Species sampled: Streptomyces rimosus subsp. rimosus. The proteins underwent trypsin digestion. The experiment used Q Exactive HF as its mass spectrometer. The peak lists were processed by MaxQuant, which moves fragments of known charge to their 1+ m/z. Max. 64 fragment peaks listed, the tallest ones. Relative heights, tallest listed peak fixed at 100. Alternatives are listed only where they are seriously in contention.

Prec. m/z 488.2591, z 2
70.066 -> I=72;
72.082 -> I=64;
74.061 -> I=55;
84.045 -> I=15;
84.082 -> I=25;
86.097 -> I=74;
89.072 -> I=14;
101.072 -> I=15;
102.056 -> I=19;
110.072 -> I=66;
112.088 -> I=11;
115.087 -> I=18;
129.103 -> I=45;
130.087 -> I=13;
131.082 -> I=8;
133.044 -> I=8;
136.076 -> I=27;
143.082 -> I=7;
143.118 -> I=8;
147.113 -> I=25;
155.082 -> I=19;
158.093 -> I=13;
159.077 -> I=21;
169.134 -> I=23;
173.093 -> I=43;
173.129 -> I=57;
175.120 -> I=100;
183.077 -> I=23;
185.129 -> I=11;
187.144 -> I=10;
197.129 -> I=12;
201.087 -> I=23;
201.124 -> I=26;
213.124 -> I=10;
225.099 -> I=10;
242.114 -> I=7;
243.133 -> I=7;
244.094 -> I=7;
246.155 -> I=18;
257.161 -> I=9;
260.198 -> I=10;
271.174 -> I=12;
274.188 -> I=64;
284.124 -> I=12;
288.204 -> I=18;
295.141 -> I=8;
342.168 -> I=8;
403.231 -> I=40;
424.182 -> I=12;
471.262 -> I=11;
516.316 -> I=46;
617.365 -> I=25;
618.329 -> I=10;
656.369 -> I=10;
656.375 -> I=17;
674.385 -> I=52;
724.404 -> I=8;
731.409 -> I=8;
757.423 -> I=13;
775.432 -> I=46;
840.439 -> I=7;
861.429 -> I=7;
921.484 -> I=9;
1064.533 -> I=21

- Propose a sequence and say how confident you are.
  EATGTLEVR (99%)

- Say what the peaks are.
  - immonium V, 72.082
- immonium T, 74.061
- immonium E-H2O, 84.045
- immonium L/I, 86.097
- a1, 102.056
- immonium R-NH3, 112.088
- internal TG-CO, 131.082
- y1-NH3, 158.093
- internal TG, 159.077
- a2, 173.093
- y1, 175.120
- b2-H2O, 183.077
- b2, 201.087
- internal LE, 243.133
- y2-NH3, 257.161
- y2, 274.188
- b3-H2O, 284.124
- y3, 403.231
- y4, 516.316
- y5, 617.365
- y6-H2O, 656.375
- y6, 674.385
- y7-H2O, 757.423
- y7, 775.432

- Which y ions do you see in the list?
  y1, y2, y3, y4, y5, y6 and y7.